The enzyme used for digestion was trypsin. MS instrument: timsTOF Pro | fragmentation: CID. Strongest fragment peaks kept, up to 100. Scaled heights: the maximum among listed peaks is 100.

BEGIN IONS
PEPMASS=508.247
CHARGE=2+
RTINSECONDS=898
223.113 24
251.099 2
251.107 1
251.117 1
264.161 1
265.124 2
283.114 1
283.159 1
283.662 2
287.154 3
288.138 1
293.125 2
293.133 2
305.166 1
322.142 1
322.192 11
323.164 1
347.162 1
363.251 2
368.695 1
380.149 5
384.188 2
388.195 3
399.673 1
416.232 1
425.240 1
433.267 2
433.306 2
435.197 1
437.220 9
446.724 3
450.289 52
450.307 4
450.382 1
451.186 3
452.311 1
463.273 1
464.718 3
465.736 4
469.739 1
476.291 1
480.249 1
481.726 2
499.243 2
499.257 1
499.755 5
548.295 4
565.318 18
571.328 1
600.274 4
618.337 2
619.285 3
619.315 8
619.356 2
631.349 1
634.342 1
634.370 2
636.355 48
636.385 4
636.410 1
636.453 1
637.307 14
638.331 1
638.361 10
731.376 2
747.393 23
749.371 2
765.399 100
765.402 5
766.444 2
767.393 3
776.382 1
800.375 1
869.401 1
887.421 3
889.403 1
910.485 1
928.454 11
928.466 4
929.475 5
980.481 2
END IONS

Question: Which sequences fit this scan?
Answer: SYEADFRK
Conf.: 0.99
Competing matches: none found

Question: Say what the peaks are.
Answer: {"a2": 223.113, "b2": 251.099, "y4(2+)": 283.159, "b3": 380.149, "y3-NH3": 433.267, "b7(2+)": 435.197, "y3": 450.289, "b4": 451.186, "precursor-H2O(2+)": 499.243, "y4-NH3": 548.295, "y4": 565.318, "y5-H2O": 618.337, "y5-NH3": 619.315, "y5": 636.355, "y6-H2O": 747.393, "y6": 765.399, "b7": 869.401, "y7": 928.454}